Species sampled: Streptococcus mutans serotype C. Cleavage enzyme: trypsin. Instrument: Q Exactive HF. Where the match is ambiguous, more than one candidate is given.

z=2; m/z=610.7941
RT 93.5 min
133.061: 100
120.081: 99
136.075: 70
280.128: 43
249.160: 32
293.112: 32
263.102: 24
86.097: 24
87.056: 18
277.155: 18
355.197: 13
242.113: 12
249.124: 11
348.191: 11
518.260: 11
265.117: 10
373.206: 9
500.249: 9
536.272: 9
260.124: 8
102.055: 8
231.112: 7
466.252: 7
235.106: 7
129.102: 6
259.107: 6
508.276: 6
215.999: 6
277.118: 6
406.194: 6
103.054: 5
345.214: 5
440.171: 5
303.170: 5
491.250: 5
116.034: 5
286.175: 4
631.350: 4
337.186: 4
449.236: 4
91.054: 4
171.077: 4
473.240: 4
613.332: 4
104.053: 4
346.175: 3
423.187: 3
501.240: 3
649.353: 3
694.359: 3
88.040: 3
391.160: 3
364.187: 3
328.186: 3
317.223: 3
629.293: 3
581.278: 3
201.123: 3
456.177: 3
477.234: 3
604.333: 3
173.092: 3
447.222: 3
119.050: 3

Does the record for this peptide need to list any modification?
No, none to report.

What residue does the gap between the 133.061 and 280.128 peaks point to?
Spacing 147.067 -> phenylalanine (F), residue mass 147.068.

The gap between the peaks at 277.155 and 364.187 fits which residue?
The observed gap, 87.032, agrees with the residue mass of serine (S), 87.032.

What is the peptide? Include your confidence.
YLSTALYEFN
Assignment confidence: 99%

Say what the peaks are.
imm. L/I at 86.097, imm. N at 87.056, imm. E at 102.055, y1-NH3 at 116.034, imm. F at 120.081, y1 at 133.061, imm. Y at 136.075, TA internal at 173.092, LS internal at 201.123, STA-H2O internal at 242.113, EF-CO internal at 249.124, a2 at 249.160, EF-H2O internal at 259.107, STA internal at 260.124, y2-NH3 at 263.102, YE-CO internal at 265.117, EF internal at 277.118, b2 at 277.155, y2 at 280.128, TAL internal at 286.175, YE internal at 293.112, b3-H2O at 346.175, ALY internal at 348.191, b3 at 364.187, LSTA internal at 373.206, y3-H2O at 391.160, LYE internal at 406.194, b4-H2O at 447.222, TALY internal at 449.236, ALYE internal at 477.234, a5 at 508.276, b5-H2O at 518.260, b5 at 536.272, b6-H2O at 631.350, b6 at 649.353